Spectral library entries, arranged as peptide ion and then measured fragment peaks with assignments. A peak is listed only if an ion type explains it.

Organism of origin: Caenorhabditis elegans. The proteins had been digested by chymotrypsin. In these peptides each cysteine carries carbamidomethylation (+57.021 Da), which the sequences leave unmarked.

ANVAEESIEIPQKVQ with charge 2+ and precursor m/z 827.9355
147.076|7% (y1);
169.061|8% (b2-NH3);
186.087|54% (b2);
201.087|8% (int(AE));
226.118|46% (int(PQ));
246.145|6% (y2);
257.161|8% (a3);
259.092|5% (int(EE));
285.156|32% (b3);
330.129|5% (int(AEE));
330.166|6% (int(ESI));
339.203|4% (int(IPQ));
354.214|54% (int(PQK));
356.193|7% (b4);
374.240|27% (y3);
453.282|60% (int(PQKV));
459.207|7% (int(EESI));
485.234|8% (b5);
502.297|5% (y4);
599.351|100% (y5);
614.278|6% (b6);
683.298|5% (b7-H2O);
695.408|5% (y6-NH3);
701.312|4% (b7);
712.434|10% (y6);
796.382|7% (b8-H2O);
943.436|6% (b9);
1370.711|5% (y12)
Certainty: confident

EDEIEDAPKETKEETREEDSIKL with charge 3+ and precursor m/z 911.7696
215.139|15% (int(EI-CO));
226.155|38% (int(PK));
227.066|48% (b2-H2O);
243.134|17% (int(EI));
243.171|18% (y2-NH3);
245.077|69% (b2);
260.197|71% (y2);
356.110|42% (b3-H2O);
358.161|19% (int(DEI));
374.120|100% (b3);
469.194|20% (b4-H2O);
487.205|17% (b4);
1348.663|17% (y11);
1577.802|19% (y13);
1706.840|13% (y14);
1931.996|41% (y16);
2003.033|29% (y17);
2229.096|22% (y19-H2O);
2247.104|32% (y19);
2255.991|13% (b19-H2O);
2273.995|22% (b19);
2343.019|26% (b20-H2O);
2361.029|17% (b20)
Certainty: confident